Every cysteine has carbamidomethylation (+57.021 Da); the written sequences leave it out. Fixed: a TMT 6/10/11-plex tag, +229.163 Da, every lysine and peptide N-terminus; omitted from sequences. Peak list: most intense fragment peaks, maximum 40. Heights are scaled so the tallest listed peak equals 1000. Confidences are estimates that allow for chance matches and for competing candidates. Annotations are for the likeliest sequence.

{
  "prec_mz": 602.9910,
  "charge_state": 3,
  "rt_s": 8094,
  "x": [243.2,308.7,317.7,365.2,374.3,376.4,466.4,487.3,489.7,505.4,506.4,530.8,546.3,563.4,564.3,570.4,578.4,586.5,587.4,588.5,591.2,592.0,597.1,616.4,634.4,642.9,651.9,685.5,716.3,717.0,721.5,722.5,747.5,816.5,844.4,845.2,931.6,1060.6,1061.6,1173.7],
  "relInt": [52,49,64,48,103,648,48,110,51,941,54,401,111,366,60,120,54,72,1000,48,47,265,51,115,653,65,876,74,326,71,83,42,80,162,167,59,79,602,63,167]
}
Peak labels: 587.4 is b8²⁺, 505.4 is y2, 651.9 is b9²⁺, 634.4 is y3, 376.4 is y1, 1060.6 is b7, 530.8 is b7²⁺, 716.3 is b10²⁺, 1173.7 is b8, 816.5 is b5, 570.4 is b3, 616.4 is y3-H2O, 487.3 is y6-H2O²⁺ or y2-H2O, 374.3 is y4²⁺, 747.5 is y4, 931.6 is b6, 685.5 is b4, 642.9 is b9-H2O²⁺, 317.7 is y3²⁺, 1061.6 is b7+i, 506.4 is y2+i, 578.4 is b8-H2O²⁺, 597.1 is parent-H2O³⁺, 466.4 is b6²⁺
Possible sequences:
  LQVDMDELEEK [99%]
Mods: only the fixed ones
Molecular formula: C72[13C]8H133N15[15N]2O27S
Error: +1.4 ppm
Backbone bonds with an ion: 8 of 10
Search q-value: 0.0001
Protein: TATA element modulatory factor (TMF1, P82094)
Taxon: Homo sapiens
Measured neutral mass: 1805.951 Da

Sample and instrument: The sample was sourced from Homo sapiens. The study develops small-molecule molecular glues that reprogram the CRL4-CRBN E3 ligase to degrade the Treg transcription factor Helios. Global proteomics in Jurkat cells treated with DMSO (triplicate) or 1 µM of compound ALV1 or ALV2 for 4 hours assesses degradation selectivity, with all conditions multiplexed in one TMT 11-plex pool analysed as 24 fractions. The sample: run type: fraction series; strain: Jurkat; material: cells; health: T-cell acute lymphoblastic leukemia cell line; time: 4 hours; tmt channels: vehicle (DMSO) x3, ALV1 1 µM, ALV2 1 µM; fraction: 12. Enzyme: trypsin. MS/MS on Orbitrap Fusion Lumos, fragmentation by CID. Fragment masses are of low resolution, good to about 0.5 m/z.